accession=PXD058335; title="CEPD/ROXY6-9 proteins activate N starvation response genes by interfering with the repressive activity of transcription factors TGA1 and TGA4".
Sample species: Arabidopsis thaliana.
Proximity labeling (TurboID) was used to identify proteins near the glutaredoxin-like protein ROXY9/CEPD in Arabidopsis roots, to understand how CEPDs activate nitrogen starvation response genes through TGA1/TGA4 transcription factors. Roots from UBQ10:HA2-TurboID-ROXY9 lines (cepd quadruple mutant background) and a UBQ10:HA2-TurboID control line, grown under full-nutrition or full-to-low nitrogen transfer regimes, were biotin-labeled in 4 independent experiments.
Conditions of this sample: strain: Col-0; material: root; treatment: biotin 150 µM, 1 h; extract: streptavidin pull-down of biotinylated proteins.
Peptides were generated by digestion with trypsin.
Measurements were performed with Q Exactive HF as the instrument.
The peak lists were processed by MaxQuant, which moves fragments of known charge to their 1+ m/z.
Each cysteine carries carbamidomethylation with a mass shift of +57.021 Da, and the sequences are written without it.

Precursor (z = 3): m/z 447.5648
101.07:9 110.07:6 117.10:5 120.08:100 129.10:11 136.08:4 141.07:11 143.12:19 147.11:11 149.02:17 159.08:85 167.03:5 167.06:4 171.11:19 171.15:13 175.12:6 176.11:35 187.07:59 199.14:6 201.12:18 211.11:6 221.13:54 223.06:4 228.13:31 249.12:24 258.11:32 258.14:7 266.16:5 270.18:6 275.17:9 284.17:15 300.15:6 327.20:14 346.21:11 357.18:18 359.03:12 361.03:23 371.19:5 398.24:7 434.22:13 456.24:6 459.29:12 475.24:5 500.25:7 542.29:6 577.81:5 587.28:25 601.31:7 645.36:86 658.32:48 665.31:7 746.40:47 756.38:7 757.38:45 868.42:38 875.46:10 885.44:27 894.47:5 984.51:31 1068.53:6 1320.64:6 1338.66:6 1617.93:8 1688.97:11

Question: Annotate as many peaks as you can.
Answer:
101.07  imm(Q)
110.07  imm(H)
129.10  y1-H2O
147.11  y1
159.08  a2
187.07  b2
258.11  b3
258.14  internal VAS
266.16  y2-H2O
270.18  internal AVV
284.17  y2
327.20  internal VVQ
357.18  b4
398.24  internal AVVQ
434.22  y8-H2O(2+)
456.24  b5
500.25  y4
542.29  y10(2+)
577.81  y11(2+)
587.28  y5
658.32  y6
757.38  y7
868.42  y8-NH3
885.44  y8
984.51  y9

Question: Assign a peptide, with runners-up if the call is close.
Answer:
* DAAVVQVASSEHK (confidence 99%)

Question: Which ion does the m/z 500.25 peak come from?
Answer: Ion y4 is the peak at m/z 500.25: the last 4 residues (SEHK), charge 1+.

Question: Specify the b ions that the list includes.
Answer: b2, b3, b4 and b5.

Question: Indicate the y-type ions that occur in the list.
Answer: y1, y2, y4, y5, y6, y7, y8, y9, y10 and y11.

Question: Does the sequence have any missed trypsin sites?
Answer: None present.